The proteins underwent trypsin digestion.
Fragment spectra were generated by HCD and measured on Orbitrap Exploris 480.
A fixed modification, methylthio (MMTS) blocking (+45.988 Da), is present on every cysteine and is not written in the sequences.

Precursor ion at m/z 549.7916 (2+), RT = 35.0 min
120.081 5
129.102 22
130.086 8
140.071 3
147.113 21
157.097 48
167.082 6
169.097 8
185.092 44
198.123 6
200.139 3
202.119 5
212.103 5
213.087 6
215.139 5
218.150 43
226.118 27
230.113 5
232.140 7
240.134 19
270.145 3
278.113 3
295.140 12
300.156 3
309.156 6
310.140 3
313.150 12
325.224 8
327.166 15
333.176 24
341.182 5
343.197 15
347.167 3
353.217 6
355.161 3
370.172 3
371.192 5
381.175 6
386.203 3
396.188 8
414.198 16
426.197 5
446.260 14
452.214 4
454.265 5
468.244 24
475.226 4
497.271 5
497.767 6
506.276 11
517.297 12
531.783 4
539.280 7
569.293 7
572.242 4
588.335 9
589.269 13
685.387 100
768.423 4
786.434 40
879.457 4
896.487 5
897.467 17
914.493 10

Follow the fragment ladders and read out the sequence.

Precursor m/z 549.7916, charge 2+, neutral mass 1097.569 Da.

With water plus a proton (19.018) as the starting point, the y ladder from the C-terminus reads:
y1 147.113: +128.095 = K
y2 218.150: +71.037 = A
y3 333.176: +115.026 = D
y4 446.260: +113.084 = L/I
y5 517.297: +71.037 = A
y6 588.335: +71.038 = A
y7 685.387: +97.052 = P
y8 786.434: +101.047 = T
y9 914.493: +128.059 = Q
Gap between the last y ion and the whole peptide (MH+): 184.08 = a mass that would fit P + S

The b ladder begins at 1.007 (a proton) and is read from the N-terminus:
b2 185.092: +184.085 = a mass that would fit P + S
b3 313.150: +128.058 = Q
b4 414.198: +101.048 = T

Sequence with mass gaps: [184.085]QTPAALDAK. Any L could be I.

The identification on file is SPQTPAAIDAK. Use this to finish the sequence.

184.085 Da is SP, whose residues add up to 184.085.
The whole peptide comes to 1097.572 Da, against 1097.569 measured.

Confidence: 0.99
Peak identities: 685.387 -> y7; 157.097 -> a2; 185.092 -> b2; 218.150 -> y2; 786.434 -> y8; 226.118 -> internal PQ; 468.244 -> internal PAAID; 333.176 -> y3; 129.102 -> y1-H2O; 147.113 -> y1; 240.134 -> internal PAA; 897.467 -> y9-NH3; 414.198 -> b4; 343.197 -> y7++; 327.166 -> internal PQT; 446.260 -> y4; 295.140 -> b3-H2O; 313.150 -> b3; 517.297 -> y5; 506.276 -> y10++; 914.493 -> y9; 588.335 -> y6; 130.086 -> y1-NH3; 169.097 -> internal PA; 396.188 -> b4-H2O; 539.280 -> internal PAAIDA; 353.217 -> internal PAAI; 198.123 -> internal PQ-CO; 167.082 -> b2-H2O; 309.156 -> internal PQT-H2O; 497.767 -> y10-NH3++; 896.487 -> y9-H2O; 212.103 -> internal QT-H2O; 230.113 -> internal QT; 341.182 -> internal TPAA; 202.119 -> internal QT-CO; 497.271 -> y10-H2O++; 371.192 -> internal AAID; 768.423 -> y8-H2O; 300.156 -> internal AID; 200.139 -> y2-H2O; 270.145 -> internal TPA; 386.203 -> a4